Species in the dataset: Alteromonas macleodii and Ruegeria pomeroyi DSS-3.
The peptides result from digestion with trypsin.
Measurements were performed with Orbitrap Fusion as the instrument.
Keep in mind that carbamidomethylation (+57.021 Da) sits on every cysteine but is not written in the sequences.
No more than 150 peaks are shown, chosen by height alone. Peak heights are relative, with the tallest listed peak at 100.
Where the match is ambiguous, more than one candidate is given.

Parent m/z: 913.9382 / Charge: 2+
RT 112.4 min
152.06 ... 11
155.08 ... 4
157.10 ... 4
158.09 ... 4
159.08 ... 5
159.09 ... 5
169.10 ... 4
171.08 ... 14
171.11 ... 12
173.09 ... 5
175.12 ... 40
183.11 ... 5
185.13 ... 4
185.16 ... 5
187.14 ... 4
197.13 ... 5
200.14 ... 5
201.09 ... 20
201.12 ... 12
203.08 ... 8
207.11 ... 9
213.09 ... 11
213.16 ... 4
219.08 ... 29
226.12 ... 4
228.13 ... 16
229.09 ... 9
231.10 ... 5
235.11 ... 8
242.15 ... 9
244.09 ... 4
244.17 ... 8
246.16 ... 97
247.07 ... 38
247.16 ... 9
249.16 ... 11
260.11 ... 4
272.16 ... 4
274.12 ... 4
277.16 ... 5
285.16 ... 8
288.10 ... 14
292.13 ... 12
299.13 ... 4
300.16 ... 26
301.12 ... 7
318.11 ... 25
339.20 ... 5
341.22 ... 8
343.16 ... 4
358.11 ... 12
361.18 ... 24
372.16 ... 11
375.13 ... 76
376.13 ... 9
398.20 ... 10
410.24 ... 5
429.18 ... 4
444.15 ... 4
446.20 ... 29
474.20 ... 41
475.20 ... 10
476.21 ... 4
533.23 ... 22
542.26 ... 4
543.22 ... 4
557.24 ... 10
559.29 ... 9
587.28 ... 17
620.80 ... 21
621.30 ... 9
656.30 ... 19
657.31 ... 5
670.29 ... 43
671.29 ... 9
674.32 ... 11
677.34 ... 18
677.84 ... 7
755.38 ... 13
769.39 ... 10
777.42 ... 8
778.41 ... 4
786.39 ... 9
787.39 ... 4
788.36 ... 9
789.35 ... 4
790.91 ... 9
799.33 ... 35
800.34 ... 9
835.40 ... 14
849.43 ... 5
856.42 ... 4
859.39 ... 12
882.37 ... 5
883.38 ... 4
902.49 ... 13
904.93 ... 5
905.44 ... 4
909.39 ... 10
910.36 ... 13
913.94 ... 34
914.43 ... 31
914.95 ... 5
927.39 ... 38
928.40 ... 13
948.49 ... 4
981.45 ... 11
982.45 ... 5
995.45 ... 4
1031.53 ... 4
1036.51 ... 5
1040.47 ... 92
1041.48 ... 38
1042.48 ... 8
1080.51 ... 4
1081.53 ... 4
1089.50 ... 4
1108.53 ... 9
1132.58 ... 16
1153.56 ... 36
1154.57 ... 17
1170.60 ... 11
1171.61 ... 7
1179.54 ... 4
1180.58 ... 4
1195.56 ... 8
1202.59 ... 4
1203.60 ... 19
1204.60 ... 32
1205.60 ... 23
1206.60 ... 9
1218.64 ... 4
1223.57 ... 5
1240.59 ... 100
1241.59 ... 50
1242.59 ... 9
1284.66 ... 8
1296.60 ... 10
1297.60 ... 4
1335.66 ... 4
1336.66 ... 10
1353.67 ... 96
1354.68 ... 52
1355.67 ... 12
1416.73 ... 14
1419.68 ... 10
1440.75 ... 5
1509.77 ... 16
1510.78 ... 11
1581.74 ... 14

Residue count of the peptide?
17 residues in total.

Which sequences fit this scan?
DMAGVLSILQEHGDDAR
Reliability: almost certain
Close rivals: nothing close

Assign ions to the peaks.
157.10 [int. GV] | 158.09 [y1-NH3] | 175.12 [y1] | 183.11 [int. LS-H2O] | 185.16 [int. VL-CO] | 201.12 [int. LS] | 203.08 [int. MA] | 213.16 [int. VL] | 219.08 [a2] | 228.13 [int. AGV] | 242.15 [int. LQ] | 246.16 [y2] | 247.07 [b2] | 247.16 [y2 iso1] | 260.11 [int. MAG] | 318.11 [b3] | 341.22 [int. AGVL] | 361.18 [y3] | 375.13 [b4] | 376.13 [b4 iso1] | 446.20 [a5] | 474.20 [b5] | 475.20 [b5 iso1] | 476.21 [y4] | 533.23 [y5] | 587.28 [b6] | 620.80 [y11^2] | 621.30 [y11^2 iso1] | 656.30 [b7-H2O] | 657.31 [b7-H2O iso1] | 670.29 [y6] | 671.29 [y6 iso1] | 674.32 [b7] | 677.34 [y12^2] | 677.84 [y12^2 iso1] | 755.38 [y14^2] | 769.39 [b8-H2O] | 790.91 [y15^2] | 799.33 [y7] | 800.34 [y7 iso1] | 856.42 [y16^2] | 904.93 [precursor-H2O^2] | 905.44 [precursor-H2O^2 iso1] | 910.36 [y8-NH3] | 913.94 [precursor^2] | 914.43 [precursor^2 iso1] | 927.39 [y8] | 928.40 [y8 iso1] | 1040.47 [y9] | 1041.48 [y9 iso1] | 1042.48 [y9 iso2] | 1153.56 [y10] | 1154.57 [y10 iso1] | 1223.57 [y11-NH3] | 1240.59 [y11] | 1241.59 [y11 iso1] | 1242.59 [y11 iso2] | 1335.66 [y12-H2O] | 1336.66 [y12-NH3] | 1353.67 [y12] | 1354.68 [y12 iso1] | 1355.67 [y12 iso2] | 1509.77 [y14] | 1510.78 [y14 iso1]

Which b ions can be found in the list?
b2, b3, b4, b5, b6 and b7.

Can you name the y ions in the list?
y1, y2, y3, y4, y5, y6, y7, y8, y9, y10, y11, y12, y14, y15 and y16.

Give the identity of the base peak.
The ion at m/z 1240.59 is y11, corresponding to the last 11 residues (SILQEHGDDAR), charge 1+.

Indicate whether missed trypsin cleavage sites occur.
No.